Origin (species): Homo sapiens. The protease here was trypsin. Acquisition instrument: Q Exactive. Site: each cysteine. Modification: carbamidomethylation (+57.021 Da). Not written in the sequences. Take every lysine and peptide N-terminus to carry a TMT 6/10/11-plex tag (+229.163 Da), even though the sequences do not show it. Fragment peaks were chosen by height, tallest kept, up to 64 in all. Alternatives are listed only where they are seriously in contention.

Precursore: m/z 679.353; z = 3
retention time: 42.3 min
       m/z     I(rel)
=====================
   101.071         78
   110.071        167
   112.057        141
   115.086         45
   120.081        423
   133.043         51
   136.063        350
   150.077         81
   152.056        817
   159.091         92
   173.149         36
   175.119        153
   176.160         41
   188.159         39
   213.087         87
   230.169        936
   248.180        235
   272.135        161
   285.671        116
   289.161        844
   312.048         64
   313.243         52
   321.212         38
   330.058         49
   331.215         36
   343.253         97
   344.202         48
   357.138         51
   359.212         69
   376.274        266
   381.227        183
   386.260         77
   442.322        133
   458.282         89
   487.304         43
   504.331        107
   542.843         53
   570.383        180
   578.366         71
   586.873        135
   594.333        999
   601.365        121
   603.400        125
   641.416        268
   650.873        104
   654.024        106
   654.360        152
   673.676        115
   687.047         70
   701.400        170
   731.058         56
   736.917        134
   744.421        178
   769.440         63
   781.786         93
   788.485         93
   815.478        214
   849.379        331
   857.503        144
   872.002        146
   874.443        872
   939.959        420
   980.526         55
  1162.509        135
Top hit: EVFRLPTDLTACDNR (confidence 0.99)
Calculated monoisotopic mass: 2035.0360 Da; Share of listed intensity explained: 51%; Protein: NudC domain-containing protein 1 (NUDCD1, Q96RS6); Protein's organism: Homo sapiens; Observed mass: 2035.037 Da; Order not fixed by the main ion series: F3-R4, P6-D8, C12-D13
Ions assigned: immonium F = 120.081, immonium C(cam) = 133.043, y(1) = 175.119, tag ion = 230.169, y(2)-NH3 = 272.135, y(2) = 289.161, a(1) = 331.215, b(1) = 359.212, b(4)++ = 381.227, b(2) = 458.282, b(8)++ = 594.333, b(9)++ = 650.873, precursor-NH3+++ = 673.676, b(10)++ = 701.400, b(11)++ = 736.917, b(4)-NH3 = 744.421, y(7) = 849.379, b(5)-NH3 = 857.503, b(13)++ = 874.443, y(10) = 1162.509